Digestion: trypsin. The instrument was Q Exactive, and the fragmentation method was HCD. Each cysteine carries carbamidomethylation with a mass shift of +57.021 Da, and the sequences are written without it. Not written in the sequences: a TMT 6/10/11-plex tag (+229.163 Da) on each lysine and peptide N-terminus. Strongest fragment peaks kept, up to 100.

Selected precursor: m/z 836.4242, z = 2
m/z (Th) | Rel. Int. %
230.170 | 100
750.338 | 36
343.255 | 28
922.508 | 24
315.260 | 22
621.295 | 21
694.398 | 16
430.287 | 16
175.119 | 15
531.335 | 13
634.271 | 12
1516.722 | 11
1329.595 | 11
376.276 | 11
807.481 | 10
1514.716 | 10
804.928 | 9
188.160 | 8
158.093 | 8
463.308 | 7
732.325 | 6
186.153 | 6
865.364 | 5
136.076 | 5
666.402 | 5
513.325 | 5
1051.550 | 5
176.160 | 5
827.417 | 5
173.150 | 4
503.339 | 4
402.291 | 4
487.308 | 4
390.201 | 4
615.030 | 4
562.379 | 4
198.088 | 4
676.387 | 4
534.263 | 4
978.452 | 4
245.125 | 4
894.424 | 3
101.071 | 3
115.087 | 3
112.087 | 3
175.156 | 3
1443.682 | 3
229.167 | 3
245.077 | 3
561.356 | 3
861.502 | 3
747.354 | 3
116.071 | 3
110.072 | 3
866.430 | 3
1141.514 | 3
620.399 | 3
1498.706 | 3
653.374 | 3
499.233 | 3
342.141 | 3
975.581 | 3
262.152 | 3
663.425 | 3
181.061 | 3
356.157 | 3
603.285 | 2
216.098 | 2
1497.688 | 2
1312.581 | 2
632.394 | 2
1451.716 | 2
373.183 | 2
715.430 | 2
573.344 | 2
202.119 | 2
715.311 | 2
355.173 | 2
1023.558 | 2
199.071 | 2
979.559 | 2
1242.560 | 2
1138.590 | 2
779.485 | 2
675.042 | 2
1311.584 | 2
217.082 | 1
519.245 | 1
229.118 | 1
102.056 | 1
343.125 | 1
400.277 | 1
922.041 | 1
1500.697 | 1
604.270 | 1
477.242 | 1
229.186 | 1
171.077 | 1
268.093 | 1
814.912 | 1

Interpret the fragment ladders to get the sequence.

With a charge of 2+, the precursor at m/z 836.4242 amounts to 1670.834 Da as a neutral molecule.

y series (read from the C-terminus; start 19.018, water plus a proton):
y1 175.119: +156.101 = R
y2 262.152: +87.033 = S
y4 477.242: +215.090 = maybe N + T, or Q + S; order not shown
y5 534.263: +57.021 = G
y6 621.295: +87.032 = S
y7 750.338: +129.043 = E
y8 865.364: +115.026 = D
y9 978.452: +113.088 = L/I
y10 1141.514: +163.062 = Y
y11 1242.560: +101.046 = T
y12 1329.595: +87.035 = S
Beyond the last y ion, up to the whole peptide (MH+): 342.25 = L/I with the terminal +229.16

The b series is read from the N-terminus and starts from a proton (1.007):
b1 343.255: +342.248 = L/I with the terminal +229.16
b2 430.287: +87.032 = S
b3 531.335: +101.048 = T
b4 694.398: +163.063 = Y
b5 807.481: +113.083 = L/I
b6 922.508: +115.027 = D
b7 1051.550: +129.042 = E
b8 1138.590: +87.040 = S

The steps fix LSTYLDESG[gap 215.090]SR, where a mass stands for residues that they leave open. L = Leu or Ile.

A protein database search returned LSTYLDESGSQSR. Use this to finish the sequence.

- SQ: calculated 215.091, observed 215.090
The peptide's calculated mass is 1670.831 Da.

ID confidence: confident
Ion assignments: [(101.071, "immonium Q"), (102.056, "immonium E"), (112.087, "immonium R-NH3"), (136.076, "immonium Y"), (158.093, "y1-NH3"), (175.119, "y1"), (198.088, "int. SQ-H2O"), (199.071, "int. ES-H2O"), (216.098, "int. SQ"), (217.082, "int. ES"), (229.118, "int. LD"), (230.170, "cleaved tag"), (245.077, "int. DE"), (245.125, "y2-NH3"), (262.152, "y2"), (315.260, "a1"), (343.255, "b1"), (373.183, "y3-NH3"), (402.291, "a2"), (430.287, "b2"), (477.242, "y4"), (503.339, "a3"), (513.325, "b3-H2O"), (531.335, "b3"), (534.263, "y5"), (603.285, "y6-H2O"), (604.270, "y6-NH3"), (621.295, "y6"), (666.402, "a4"), (676.387, "b4-H2O"), (694.398, "b4"), (732.325, "y7-H2O"), (750.338, "y7"), (779.485, "a5"), (807.481, "b5"), (827.417, "p-H2O++"), (865.364, "y8"), (922.508, "b6"), (978.452, "y9"), (1023.558, "a7"), (1051.550, "b7"), (1138.590, "b8"), (1141.514, "y10"), (1242.560, "y11"), (1311.584, "y12-H2O"), (1312.581, "y12-H2O iso1"), (1329.595, "y12")]